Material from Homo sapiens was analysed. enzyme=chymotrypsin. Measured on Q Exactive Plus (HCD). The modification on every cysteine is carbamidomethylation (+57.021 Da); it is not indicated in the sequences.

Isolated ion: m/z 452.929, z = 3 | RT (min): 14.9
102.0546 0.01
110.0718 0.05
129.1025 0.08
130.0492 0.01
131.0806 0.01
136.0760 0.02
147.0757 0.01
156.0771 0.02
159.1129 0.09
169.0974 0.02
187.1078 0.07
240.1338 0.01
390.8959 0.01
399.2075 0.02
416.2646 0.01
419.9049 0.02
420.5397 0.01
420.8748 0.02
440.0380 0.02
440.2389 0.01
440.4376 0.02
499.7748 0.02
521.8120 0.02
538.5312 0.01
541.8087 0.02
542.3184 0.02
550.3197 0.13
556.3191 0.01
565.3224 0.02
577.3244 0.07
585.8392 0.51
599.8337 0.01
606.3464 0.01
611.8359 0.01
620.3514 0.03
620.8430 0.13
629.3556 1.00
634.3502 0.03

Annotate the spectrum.
102.05 -> immonium E, 130.05 -> y(1)-NH3, 147.08 -> y(1), 159.11 -> a(2), 169.10 -> b(2)-H2O, 187.11 -> b(2), 240.13 -> b(3)-H2O, 390.90 -> y(10)+++, 416.26 -> y(3), 419.90 -> y(11)+++, 521.81 -> y(8)++, 541.81 -> y(9)-NH3++, 550.32 -> y(9)++, 577.32 -> y(10)-NH3++, 585.84 -> y(10)++, 620.35 -> y(11)-H2O++, 620.84 -> y(11)-NH3++, 629.36 -> y(11)++

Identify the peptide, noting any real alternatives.
VSAGNVKRERIQ 0.99